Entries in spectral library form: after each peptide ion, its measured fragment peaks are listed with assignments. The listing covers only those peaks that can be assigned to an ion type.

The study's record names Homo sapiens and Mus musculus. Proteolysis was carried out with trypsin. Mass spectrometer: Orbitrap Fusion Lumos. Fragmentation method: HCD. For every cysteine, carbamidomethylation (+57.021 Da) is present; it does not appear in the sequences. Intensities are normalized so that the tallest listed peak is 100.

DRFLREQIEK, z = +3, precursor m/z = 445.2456
> 147.113[31] "y1"
> 255.109[7] "b2-NH3"
> 258.145[14] "y2-H2O"
> 272.136[4] "b2"
> 276.156[5] "y2"
> 344.698[5] "b5++"
> 406.904[25] "y9+++"
> 409.220[15] "b6++"
> 419.204[4] "b3"
> 439.242[8] "prec-H2O+++"
> 439.573[10] "prec-NH3+++"
> 464.736[6] "b7-NH3++"
> 473.249[82] "b7++"
> 521.278[3] "b8-NH3++"
> 529.792[36] "b8++"
> 531.801[5] "y8++"
> 532.291[5] "b4"
> 585.800[4] "b9-NH3++"
> 594.313[100] "b9++"
> 646.344[4] "y5"
> 671.363[4] "b5-NH3"
> 800.405[5] "b6-NH3"
> 928.463[10] "b7-NH3"
Est. probability: 0.99

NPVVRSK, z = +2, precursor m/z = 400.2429
> 147.113[7] "y1"
> 184.108[12] "a2"
> 195.076[9] "b2-NH3"
> 212.103[9] "b2"
> 294.145[14] "b3-NH3"
> 294.696[5] "y5++"
> 311.172[9] "b3"
> 334.215[7] "y6-H2O++"
> 343.222[100] "y6++"
> 390.246[10] "y3"
> 391.238[6] "prec-H2O++"
> 391.730[25] "prec-NH3++"
> 452.298[5] "int PVVR"
> 489.315[75] "y4"
> 588.383[63] "y5"
> 685.435[50] "y6"
Est. probability: 0.95